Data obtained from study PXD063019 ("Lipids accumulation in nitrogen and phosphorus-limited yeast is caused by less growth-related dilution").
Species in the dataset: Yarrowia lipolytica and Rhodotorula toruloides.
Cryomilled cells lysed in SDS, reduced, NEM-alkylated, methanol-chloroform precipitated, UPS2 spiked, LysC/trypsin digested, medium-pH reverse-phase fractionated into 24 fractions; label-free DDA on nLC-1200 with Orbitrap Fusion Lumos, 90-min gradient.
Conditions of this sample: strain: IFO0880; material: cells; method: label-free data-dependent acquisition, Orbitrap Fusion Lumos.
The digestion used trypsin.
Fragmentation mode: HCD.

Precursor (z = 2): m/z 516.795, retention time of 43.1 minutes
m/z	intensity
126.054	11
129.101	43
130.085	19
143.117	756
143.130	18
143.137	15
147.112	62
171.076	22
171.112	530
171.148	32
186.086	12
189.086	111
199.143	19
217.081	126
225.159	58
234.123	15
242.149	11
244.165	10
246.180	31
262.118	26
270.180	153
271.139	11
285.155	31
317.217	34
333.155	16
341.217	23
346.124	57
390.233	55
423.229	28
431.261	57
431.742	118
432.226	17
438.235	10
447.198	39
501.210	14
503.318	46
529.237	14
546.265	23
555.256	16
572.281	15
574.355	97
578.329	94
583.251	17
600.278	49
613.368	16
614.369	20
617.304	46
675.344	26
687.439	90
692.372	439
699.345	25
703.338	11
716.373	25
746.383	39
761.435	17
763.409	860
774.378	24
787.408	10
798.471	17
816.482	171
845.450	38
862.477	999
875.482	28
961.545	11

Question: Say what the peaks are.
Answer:
147.11 → y1 +K
246.18 → y2 +V
317.22 → y3 +A
431.26 → y4 +N
578.33 → y5 +F
692.37 → y6 +N
763.41 → y7 +A
862.48 → y8 +V
431.74 → y8²⁺
961.55 → y9 +V
171.11 → b2 +AV
270.18 → b3 +V
341.22 → b4 +A
716.37 → b7 +NFN
787.41 → b8 +A
129.10 → y1-H2O
130.09 → y1-NH3
675.34 → y6-NH3
746.38 → y7-NH3
845.45 → y8-NH3
423.23 → y8-NH3²⁺
438.24 → b5-NH3
699.35 → b7-NH3
143.12 → a2
171.15 → internal-VV-CO
186.09 → internal-AN
199.14 → internal-VV
234.12 → internal-NF-CO
262.12 → internal-NF
285.16 → internal-VAN
333.16 → internal-ANF
432.23 → internal-VANF
447.20 → internal-ANFN

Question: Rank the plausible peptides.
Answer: AVVANFNAVK [0.99]

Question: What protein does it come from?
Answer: DUF7729 domain-containing protein (FGENESH: predicted gene_12.157, A0A0K3CSH2, Rhodotorula toruloides), residues 792 to 801 (shared; other genes: 2).

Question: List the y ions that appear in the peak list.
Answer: y1, y2, y3, y4, y5, y6, y7, y8 and y9.